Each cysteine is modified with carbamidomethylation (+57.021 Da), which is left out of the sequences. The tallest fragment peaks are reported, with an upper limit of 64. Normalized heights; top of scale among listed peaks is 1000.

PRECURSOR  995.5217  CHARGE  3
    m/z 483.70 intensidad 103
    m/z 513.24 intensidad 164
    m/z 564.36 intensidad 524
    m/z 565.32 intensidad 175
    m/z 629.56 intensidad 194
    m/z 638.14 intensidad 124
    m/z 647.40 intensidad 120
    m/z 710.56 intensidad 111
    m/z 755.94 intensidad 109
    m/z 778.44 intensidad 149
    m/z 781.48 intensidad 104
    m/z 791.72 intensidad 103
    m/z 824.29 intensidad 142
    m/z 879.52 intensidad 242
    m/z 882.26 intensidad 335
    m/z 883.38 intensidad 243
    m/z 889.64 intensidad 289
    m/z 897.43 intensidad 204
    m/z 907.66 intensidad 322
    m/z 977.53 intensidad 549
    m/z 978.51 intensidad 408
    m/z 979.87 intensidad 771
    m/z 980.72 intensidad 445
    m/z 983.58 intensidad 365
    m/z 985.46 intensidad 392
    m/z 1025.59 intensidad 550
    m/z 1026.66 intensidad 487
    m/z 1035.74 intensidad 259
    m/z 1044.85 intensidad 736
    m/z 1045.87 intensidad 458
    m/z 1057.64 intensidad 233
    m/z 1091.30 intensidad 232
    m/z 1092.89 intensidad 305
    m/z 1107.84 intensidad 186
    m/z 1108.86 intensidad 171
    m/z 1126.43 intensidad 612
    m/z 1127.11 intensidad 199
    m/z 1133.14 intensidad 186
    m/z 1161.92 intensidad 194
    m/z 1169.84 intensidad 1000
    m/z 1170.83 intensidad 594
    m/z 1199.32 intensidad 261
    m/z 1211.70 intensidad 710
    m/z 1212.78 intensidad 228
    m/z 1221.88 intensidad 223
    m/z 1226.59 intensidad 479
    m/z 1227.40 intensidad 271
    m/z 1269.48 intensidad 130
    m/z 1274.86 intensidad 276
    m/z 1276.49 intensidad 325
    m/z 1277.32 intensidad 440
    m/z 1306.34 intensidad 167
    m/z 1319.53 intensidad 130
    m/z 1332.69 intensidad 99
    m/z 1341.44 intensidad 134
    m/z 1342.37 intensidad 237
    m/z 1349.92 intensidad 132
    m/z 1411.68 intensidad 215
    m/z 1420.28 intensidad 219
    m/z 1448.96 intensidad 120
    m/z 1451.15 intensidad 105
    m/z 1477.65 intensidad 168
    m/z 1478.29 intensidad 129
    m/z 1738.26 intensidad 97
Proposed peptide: [+27.9949]-KFETLSYLPDLSDVELAKEVDYLLR (65%); K[+27.9949]FETLSYLPDLSDVELAKEVDYLLR (15%); KFET[+27.9949]LSYLPDLSDVELAKEVDYLLR (5%); none of these (15%)
Too few site-determining ions to place the modification firmly.
Ions assigned for the leading candidate: 564.36: y4, 565.32: y4+i, 647.40: b5, 778.44: y6, 879.52: b7-H2O, 882.26: y15²⁺, 897.43: b7, 907.66: y7, 1035.74: y8 or y18-H2O²⁺, 1044.85: y18²⁺, 1126.43: y19²⁺, 1169.84: y20²⁺, 1226.59: y21²⁺, 1276.49: y22²⁺, 1341.44: y23²⁺

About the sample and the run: Material from Arabidopsis thaliana was analysed. The peptides come from proteins digested with trypsin. Note that the instrument was LTQ Orbitrap Velos. Fragment masses are of low resolution, good to about 0.5 m/z.